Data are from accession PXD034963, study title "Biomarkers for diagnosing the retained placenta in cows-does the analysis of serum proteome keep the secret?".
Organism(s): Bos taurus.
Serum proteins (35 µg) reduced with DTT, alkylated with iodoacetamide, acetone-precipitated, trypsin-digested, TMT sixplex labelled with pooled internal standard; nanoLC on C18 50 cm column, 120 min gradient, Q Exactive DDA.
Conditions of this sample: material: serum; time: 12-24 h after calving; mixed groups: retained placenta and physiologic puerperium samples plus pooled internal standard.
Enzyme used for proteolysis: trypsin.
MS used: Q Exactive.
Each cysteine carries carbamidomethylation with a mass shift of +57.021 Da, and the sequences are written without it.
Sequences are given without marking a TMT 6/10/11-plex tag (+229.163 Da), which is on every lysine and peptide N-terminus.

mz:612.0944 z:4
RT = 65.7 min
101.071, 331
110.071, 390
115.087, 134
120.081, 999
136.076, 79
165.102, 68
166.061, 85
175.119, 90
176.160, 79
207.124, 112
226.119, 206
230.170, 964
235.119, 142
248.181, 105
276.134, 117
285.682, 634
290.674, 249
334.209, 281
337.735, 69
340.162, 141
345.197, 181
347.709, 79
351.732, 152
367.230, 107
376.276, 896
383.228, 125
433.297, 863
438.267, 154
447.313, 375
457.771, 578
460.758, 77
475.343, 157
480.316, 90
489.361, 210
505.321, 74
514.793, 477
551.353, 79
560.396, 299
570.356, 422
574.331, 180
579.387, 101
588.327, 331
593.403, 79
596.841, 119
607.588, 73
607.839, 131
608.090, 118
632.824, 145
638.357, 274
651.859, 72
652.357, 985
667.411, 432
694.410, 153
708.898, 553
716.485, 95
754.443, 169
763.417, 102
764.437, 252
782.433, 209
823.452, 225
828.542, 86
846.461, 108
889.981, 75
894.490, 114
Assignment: DKPDNFQLFQSPHGK, firm, 99%
PTMs: only the fixed ones
Calculated mass: 2444.3421 Da
Precursor error: +2.6 ppm
Intensity explained: 68%
Cleavages seen: 13 of 14
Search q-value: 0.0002
Order taken from the database: P3-D4
Fragment matches: {"Imm-F": 120.081, "b7^2": 652.357, "whole tag": 230.170, "y1": 376.276, "y2": 433.297, "y3^2": 285.682, "b4^2": 457.771, "b8^2": 708.898, "b5^2": 514.793, "y4": 667.411, "y3": 570.356, "Imm-H": 110.071, "b6^2": 588.327, "Imm-Q": 101.071, "y4^2": 334.209, "b9^2": 782.433, "b1": 345.197, "y5": 754.443, "b2^2": 351.732, "int PH": 235.119, "precursor-17^4": 607.839, "precursor-17^4 iso1": 608.090, "int FQ": 276.134, "int PH-28": 207.124, "b10^2": 846.461, "b11^2": 889.981, "precursor-18^4": 607.588}